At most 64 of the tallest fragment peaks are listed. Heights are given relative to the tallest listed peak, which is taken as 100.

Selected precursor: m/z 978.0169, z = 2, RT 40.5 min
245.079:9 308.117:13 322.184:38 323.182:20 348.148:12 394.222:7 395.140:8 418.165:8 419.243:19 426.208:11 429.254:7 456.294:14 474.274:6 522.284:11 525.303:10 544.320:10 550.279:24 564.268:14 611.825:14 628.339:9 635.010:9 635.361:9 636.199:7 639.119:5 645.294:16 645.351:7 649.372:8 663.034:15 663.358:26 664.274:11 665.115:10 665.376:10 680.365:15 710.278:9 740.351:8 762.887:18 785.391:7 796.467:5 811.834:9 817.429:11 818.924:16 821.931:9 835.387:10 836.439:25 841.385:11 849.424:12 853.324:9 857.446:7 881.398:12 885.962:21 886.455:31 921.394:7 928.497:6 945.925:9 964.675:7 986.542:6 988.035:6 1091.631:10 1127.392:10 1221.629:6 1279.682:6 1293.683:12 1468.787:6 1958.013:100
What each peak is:
649.372: y5
817.429: y14++
885.962: y15++ +H
322.184: b3 +AIH
419.243: b4 +P
550.279: b5 +M
663.358: b6 +L
645.351: b6-H2O
Top candidate: AIHPMLPAAEQFPYTIR
Probability correct: 90%
Modified residues: none
Elemental formula: C91H139N23O23S
Calculated mass: 1954.0135 Da
Precursor error: +2.9 ppm
Explained intensity: 18%
Backbone bonds with an ion: 6 of 16
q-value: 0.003
Protein match: Polyribonucleotide nucleotidyltransferase (pnp, Q57A96)
Observed mass: 1954.019 Da
Stretches of unproven order: A1-I2, P7-F12, P13-R17

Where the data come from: The material is from Brucella abortus. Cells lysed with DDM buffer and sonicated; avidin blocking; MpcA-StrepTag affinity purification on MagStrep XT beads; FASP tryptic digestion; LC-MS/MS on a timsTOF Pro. Sample conditions: material: cell lysate; extract: Strep-tag affinity pull-down of MpcA (MagStrep XT beads). Protein digestion was performed with trypsin. The instrument was timsTOF Pro.